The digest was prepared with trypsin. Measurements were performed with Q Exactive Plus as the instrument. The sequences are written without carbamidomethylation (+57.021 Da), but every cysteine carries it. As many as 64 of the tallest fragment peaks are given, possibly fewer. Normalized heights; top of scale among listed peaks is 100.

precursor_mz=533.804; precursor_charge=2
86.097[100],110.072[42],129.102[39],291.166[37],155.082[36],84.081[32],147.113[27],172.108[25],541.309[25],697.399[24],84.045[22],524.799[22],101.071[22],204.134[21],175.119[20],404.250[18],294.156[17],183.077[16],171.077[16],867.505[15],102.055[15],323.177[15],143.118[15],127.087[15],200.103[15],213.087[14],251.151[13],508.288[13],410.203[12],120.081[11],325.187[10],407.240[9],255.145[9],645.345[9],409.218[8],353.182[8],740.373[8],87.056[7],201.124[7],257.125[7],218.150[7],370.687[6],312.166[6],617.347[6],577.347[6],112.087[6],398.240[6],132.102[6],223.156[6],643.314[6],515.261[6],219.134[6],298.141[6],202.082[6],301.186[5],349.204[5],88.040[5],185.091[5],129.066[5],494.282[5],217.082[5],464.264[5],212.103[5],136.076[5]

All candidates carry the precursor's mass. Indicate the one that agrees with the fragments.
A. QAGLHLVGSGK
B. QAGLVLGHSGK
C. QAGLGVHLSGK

Answer C: QAGLGVHLSGK. b and y ions matched to peaks: 8 for A, 8 for B and 10 for C.

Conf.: firm, 99%
Explained peaks:
- 84.045: Imm-Q-NH3
- 84.081: Imm-K-NH3
- 86.097: Imm-L/I
- 101.071: a(1)
- 110.072: Imm-H
- 129.066: int. AG
- 129.102: y(1)-H2O
- 147.113: y(1)
- 172.108: a(2)
- 183.077: b(2)-NH3
- 200.103: b(2)
- 201.124: int. LS
- 204.134: y(2)
- 223.156: int. HL-CO
- 251.151: int. HL
- 257.125: b(3)
- 291.166: y(3)
- 294.156: int. GVH
- 323.177: b(7)-H2O^2
- 349.204: y(7)^2
- 353.182: b(4)-NH3
- 404.250: y(4)
- 407.240: int. LGVH
- 409.218: b(5)-H2O
- 410.203: b(5)-NH3
- 508.288: b(6)-H2O
- 524.799: prec-H2O^2
- 541.309: y(5)
- 645.345: b(7)-H2O
- 697.399: y(7)
- 867.505: y(9)